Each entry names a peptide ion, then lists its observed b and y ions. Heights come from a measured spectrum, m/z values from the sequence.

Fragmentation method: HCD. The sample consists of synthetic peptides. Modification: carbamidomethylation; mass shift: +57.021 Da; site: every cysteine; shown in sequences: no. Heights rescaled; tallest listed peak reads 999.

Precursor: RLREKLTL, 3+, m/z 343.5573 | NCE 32
* mass:132.1019 | h:487 | label:y1
* mass:213.6504 | h:112 | label:b3++
* mass:233.1496 | h:125 | label:y2
* mass:270.1924 | h:50 | label:b2
* mass:278.1717 | h:287 | label:b4++
* mass:342.2192 | h:999 | label:b5++
* mass:398.7612 | h:150 | label:b6++
* mass:426.2935 | h:75 | label:b3
* mass:436.7818 | h:25 | label:y7++
* mass:449.2851 | h:112 | label:b7++
* mass:555.3362 | h:150 | label:b4
* mass:683.4311 | h:62 | label:b5

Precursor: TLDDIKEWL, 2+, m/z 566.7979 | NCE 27
* mass:132.1019 | h:420 | label:y1
* mass:215.1390 | h:460 | label:b2
* mass:318.1812 | h:40 | label:y2
* mass:330.1660 | h:90 | label:b3
* mass:445.1929 | h:40 | label:b4
* mass:516.2740 | h:50 | label:y8++
* mass:558.2770 | h:40 | label:b5
* mass:575.3188 | h:150 | label:y4
* mass:688.4028 | h:110 | label:y5
* mass:803.4298 | h:120 | label:y6
* mass:815.4146 | h:90 | label:b7
* mass:918.4567 | h:999 | label:y7
* mass:1001.4938 | h:280 | label:b8
* mass:1031.5408 | h:30 | label:y8

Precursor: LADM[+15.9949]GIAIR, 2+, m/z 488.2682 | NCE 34
* mass:175.1190 | h:220 | label:y1
* mass:185.1284 | h:320 | label:b2
* mass:288.2030 | h:100 | label:y2
* mass:300.1554 | h:230 | label:b3
* mass:338.6942 | h:90 | label:y6++
* mass:359.2401 | h:509 | label:y3
* mass:396.2076 | h:90 | label:y7++
* mass:431.7262 | h:50 | label:y8++
* mass:447.1908 | h:20 | label:b4
* mass:472.3242 | h:150 | label:y4
* mass:504.2122 | h:50 | label:b5
* mass:529.3456 | h:999 | label:y5
* mass:617.2963 | h:20 | label:b6
* mass:676.3810 | h:300 | label:y6
* mass:688.3334 | h:10 | label:b7
* mass:791.4080 | h:559 | label:y7
* mass:862.4451 | h:370 | label:y8

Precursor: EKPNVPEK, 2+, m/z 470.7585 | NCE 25
* mass:147.1128 | h:80 | label:y1
* mass:258.1448 | h:20 | label:b2
* mass:342.1898 | h:50 | label:y6++
* mass:355.1976 | h:20 | label:b3
* mass:373.2082 | h:210 | label:y3
* mass:406.2372 | h:50 | label:y7++
* mass:472.2766 | h:20 | label:y4
* mass:568.3090 | h:10 | label:b5
* mass:665.3617 | h:10 | label:b6
* mass:683.3723 | h:999 | label:y6
* mass:794.4043 | h:20 | label:b7

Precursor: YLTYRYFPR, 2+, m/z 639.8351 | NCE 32
* mass:175.1190 | h:906 | label:y1
* mass:272.1717 | h:511 | label:y2
* mass:277.1547 | h:999 | label:b2
* mass:369.7059 | h:70 | label:y5++
* mass:378.2024 | h:302 | label:b3
* mass:419.2401 | h:279 | label:y3
* mass:451.2376 | h:209 | label:y6++
* mass:501.7614 | h:302 | label:y7++
* mass:541.2657 | h:23 | label:b4
* mass:558.3035 | h:209 | label:y8++
* mass:582.3035 | h:790 | label:y4
* mass:697.3668 | h:372 | label:b5
* mass:738.4045 | h:46 | label:y5
* mass:860.4301 | h:302 | label:b6
* mass:901.4679 | h:46 | label:y6
* mass:1002.5156 | h:116 | label:y7
* mass:1007.4985 | h:790 | label:b7
* mass:1104.5513 | h:256 | label:b8

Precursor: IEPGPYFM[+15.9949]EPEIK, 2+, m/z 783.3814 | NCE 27
* mass:147.1128 | h:20 | label:y1
* mass:243.1339 | h:50 | label:b2
* mass:260.1969 | h:30 | label:y2
* mass:486.2922 | h:30 | label:y4
* mass:585.2810 | h:110 | label:y9++
* mass:613.7917 | h:40 | label:y10++
* mass:662.3181 | h:999 | label:y11++
* mass:762.3702 | h:10 | label:y6
* mass:909.4387 | h:20 | label:y7
* mass:1169.5547 | h:20 | label:y9
* mass:1226.5762 | h:20 | label:y10
* mass:1323.6289 | h:40 | label:y11

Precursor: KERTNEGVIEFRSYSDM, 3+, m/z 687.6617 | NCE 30
* mass:150.0583 | h:679 | label:y1
* mass:258.1448 | h:57 | label:b2
* mass:265.0853 | h:320 | label:y2
* mass:352.1173 | h:113 | label:y3
* mass:379.6932 | h:75 | label:b6++
* mass:408.2039 | h:565 | label:b7++
* mass:457.7382 | h:980 | label:b8++
* mass:514.2802 | h:226 | label:b9++
* mass:578.8015 | h:75 | label:b10++
* mass:629.3365 | h:75 | label:b5
* mass:730.3862 | h:189 | label:b12++
* mass:773.9023 | h:132 | label:b13++
* mass:815.4006 | h:434 | label:b7
* mass:855.4339 | h:245 | label:b14++
* mass:898.9500 | h:226 | label:b15++
* mass:902.4202 | h:94 | label:y15++
* mass:905.3822 | h:660 | label:y7
* mass:914.4690 | h:679 | label:b8
* mass:956.4634 | h:999 | label:b16++
* mass:966.9415 | h:189 | label:y16++
* mass:1027.5531 | h:75 | label:b9
* mass:1034.4248 | h:848 | label:y8
* mass:1147.5088 | h:660 | label:y9
* mass:1156.5957 | h:57 | label:b10

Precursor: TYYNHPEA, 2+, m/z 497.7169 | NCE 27
* mass:265.1183 | h:240 | label:b2
* mass:316.1503 | h:160 | label:y3
* mass:447.1931 | h:70 | label:y7++
* mass:453.2092 | h:110 | label:y4
* mass:567.2521 | h:150 | label:y5
* mass:679.2834 | h:20 | label:b5
* mass:730.3155 | h:999 | label:y6
* mass:776.3362 | h:20 | label:b6
* mass:893.3788 | h:140 | label:y7
* mass:905.3788 | h:10 | label:b7

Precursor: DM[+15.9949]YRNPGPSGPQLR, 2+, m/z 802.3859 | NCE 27
* mass:175.1190 | h:160 | label:y1
* mass:263.0696 | h:40 | label:b2
* mass:513.3143 | h:20 | label:y4
* mass:570.3358 | h:40 | label:y5
* mass:582.2341 | h:50 | label:b4
* mass:589.8231 | h:20 | label:y11++
* mass:671.3547 | h:70 | label:y12++
* mass:696.2770 | h:130 | label:b5
* mass:744.8724 | h:999 | label:y13++
* mass:754.4206 | h:60 | label:y7
* mass:811.4421 | h:30 | label:y8
* mass:850.3512 | h:30 | label:b7
* mass:908.4948 | h:300 | label:y9
* mass:1022.5378 | h:110 | label:y10
* mass:1034.4360 | h:30 | label:b9
* mass:1091.4575 | h:20 | label:b10

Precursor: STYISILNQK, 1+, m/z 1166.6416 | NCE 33
* mass:147.1128 | h:50 | label:y1
* mass:275.1714 | h:190 | label:y2
* mass:352.1503 | h:500 | label:b3
* mass:389.2143 | h:779 | label:y3
* mass:465.2344 | h:320 | label:b4
* mass:502.2984 | h:999 | label:y4
* mass:552.2664 | h:390 | label:b5
* mass:615.3824 | h:310 | label:y5
* mass:665.3505 | h:190 | label:b6
* mass:702.4145 | h:619 | label:y6
* mass:778.4345 | h:90 | label:b7
* mass:815.4985 | h:180 | label:y7
* mass:978.5618 | h:110 | label:y8
* mass:1020.5360 | h:80 | label:b9